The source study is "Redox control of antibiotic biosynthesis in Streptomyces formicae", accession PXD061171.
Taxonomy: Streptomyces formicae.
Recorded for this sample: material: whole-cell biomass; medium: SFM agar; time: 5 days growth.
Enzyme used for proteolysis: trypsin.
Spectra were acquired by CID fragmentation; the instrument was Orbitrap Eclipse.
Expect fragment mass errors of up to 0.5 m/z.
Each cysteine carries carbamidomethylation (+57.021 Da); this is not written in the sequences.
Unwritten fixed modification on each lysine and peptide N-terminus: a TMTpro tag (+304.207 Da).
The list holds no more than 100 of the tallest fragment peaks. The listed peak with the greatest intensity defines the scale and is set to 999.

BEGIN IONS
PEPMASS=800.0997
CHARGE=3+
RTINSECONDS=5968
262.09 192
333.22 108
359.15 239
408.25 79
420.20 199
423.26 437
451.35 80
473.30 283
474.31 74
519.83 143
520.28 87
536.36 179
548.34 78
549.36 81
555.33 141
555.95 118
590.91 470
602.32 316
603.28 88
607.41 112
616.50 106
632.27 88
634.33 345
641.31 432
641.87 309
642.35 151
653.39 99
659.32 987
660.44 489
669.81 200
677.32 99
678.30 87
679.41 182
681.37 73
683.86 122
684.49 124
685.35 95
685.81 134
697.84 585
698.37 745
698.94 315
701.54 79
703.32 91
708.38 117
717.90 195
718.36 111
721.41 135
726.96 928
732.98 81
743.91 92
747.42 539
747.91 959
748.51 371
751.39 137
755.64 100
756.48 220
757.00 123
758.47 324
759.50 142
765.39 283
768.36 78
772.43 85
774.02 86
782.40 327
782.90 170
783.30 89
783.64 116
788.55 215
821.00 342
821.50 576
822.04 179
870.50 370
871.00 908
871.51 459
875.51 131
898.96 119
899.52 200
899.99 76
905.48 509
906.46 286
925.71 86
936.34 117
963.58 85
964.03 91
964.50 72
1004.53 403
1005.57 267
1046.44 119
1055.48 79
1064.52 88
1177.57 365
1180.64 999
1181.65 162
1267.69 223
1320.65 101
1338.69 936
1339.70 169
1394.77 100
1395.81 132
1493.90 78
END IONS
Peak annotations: 262.09: y(2), 359.15: y(3), 473.30: y(4), 474.31: y(4) iso1, 602.32: y(5), 603.28: y(5) iso1, 616.50: b(3), 641.31: b(9)(2+), 659.32: y(6), 660.44: y(6) iso1, 698.37: b(10)(2+), 747.91: b(11)(2+), 758.47: y(7), 759.50: y(7) iso1, 821.00: b(12)(2+), 870.50: b(13)(2+), 875.51: b(5), 898.96: b(14)(2+), 905.48: y(8), 906.46: y(8) iso1, 963.58: b(15)(2+), 1004.53: y(9), 1005.57: y(9) iso1, 1394.77: b(10), 1493.90: b(11)
Interpretation: LVVMQYADGIVFVGENPSR
Conf.: 0.90
Precursor error: +3.6 ppm | Bond coverage: 11 of 18 | Source protein: Proteasome subunit alpha (prcA, A0A291Q4N4) | Order taken from the database: L1-V3, M4-Q5, Y6-G9, S18-R19